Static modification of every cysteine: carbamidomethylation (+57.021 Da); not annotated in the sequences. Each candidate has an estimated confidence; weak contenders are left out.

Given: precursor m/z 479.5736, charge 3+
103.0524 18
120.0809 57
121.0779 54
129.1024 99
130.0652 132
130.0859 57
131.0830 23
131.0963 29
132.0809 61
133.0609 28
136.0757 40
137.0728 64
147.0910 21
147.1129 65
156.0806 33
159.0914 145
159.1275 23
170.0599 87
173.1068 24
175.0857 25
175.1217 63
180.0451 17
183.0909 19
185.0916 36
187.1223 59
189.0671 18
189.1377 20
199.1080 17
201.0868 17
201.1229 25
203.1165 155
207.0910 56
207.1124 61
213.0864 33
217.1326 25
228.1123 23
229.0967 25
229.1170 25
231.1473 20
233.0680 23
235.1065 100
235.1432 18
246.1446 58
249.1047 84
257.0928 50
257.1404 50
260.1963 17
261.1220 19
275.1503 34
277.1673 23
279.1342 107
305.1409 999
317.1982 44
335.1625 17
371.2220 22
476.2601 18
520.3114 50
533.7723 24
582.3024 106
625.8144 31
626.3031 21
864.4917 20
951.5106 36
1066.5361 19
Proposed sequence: WSPDSSEKPYLK (confidence 99%)
Modified residues: none; Matched intensity: 19%; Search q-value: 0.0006; Protein: Succinate dehydrogenase [ubiquinone] iron-sulfur subunit, mitochondrial (LOC112289680, A0A2K1JQD8); Location: 65-76; Protein's organism: Physcomitrium patens; Stretches of unproven order: S5-K8, P9-Y10
Fragment assignments:
129.1024: y1-H2O
130.0859: y1-NH3
136.0757: Imm-Y
147.1129: y1
159.0914: Imm-W
260.1963: y2
476.2601: y8++
520.3114: y4
533.7723: y9++
582.3024: y10++
625.8144: y11++
951.5106: y8
1066.5361: y9

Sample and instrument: The sample was obtained from Physcomitrium patens. The sample: material: protonema; treatment: low light; mixed genotypes: wild type background (plastid roGFP2 sensor line) and gr1 knockout. enzyme=trypsin. Acquisition details: instrument Q Exactive, fragmentation HCD.